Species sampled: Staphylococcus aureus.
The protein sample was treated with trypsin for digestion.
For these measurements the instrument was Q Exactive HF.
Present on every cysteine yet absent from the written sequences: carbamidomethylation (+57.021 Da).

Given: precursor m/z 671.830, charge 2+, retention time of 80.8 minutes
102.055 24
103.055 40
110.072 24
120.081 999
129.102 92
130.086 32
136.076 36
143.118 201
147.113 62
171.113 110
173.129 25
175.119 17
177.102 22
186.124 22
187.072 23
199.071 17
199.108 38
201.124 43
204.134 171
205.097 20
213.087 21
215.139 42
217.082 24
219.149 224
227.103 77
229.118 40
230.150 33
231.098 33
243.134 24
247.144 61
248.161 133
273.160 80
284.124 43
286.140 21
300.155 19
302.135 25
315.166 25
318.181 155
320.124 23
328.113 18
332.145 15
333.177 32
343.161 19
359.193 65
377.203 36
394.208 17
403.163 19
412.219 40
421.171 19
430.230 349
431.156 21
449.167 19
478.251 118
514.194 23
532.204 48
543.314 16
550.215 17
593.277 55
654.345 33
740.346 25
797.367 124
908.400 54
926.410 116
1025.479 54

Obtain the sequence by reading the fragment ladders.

A neutral mass of 1341.645 Da follows from the precursor at m/z 671.830 with charge 2+.

y series, read from the C-terminus, starting from water plus a proton (19.018):
y1 147.113: +128.095 = K
y2 248.161: +101.048 = T
y3 377.203: +129.042 = E
y4 478.251: +101.048 = T
y5 593.277: +115.026 = D
y6 740.346: +147.069 = F
y7 797.367: +57.021 = G
y8 926.410: +129.043 = E
y9 1025.479: +99.069 = V
Delta (MH+ - last y): 317.17 = an unresolved gap

Reading the b ions from the N-terminus, with a proton (1.007) as the start:
b2 171.113: +170.106 = maybe A + V, or G + L/I; order not shown
b3 318.181: +147.068 = F

What the steps support is (170.106 Da)FVEGFDTETK; they leave the rest open.

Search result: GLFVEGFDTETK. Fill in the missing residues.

170.106 = GL (calculated 170.106)
Peptide mass: 1341.645 Da (calculated).

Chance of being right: 99%
Assignments:
* 147.113 = y1
* 248.161 = y2
* 377.203 = y3
* 478.251 = y4
* 593.277 = y5
* 740.346 = y6
* 797.367 = y7
* 926.410 = y8
* 1025.479 = y9
* 171.113 = b2
* 318.181 = b3
* 129.102 = y1-H2O
* 130.086 = y1-NH3
* 230.150 = y2-H2O
* 359.193 = y3-H2O
* 908.400 = y8-H2O
* 143.118 = a2
* 177.102 = int(GF-CO)
* 187.072 = int(EG)
* 199.071 = int(DT-H2O)
* 201.124 = int(VE-CO)
* 205.097 = int(GF)
* 213.087 = int(TE-H2O)
* 217.082 = int(DT)
* 219.149 = int(FV-CO)
* 229.118 = int(VE)
* 231.098 = int(TE)
* 247.144 = int(FV)
* 286.140 = int(VEG)
* 320.124 = int(GFD)
* 332.145 = int(TET)
* 421.171 = int(GFDT)
* 449.167 = int(EGFD)
* 102.055 = immonium E
* 120.081 = immonium F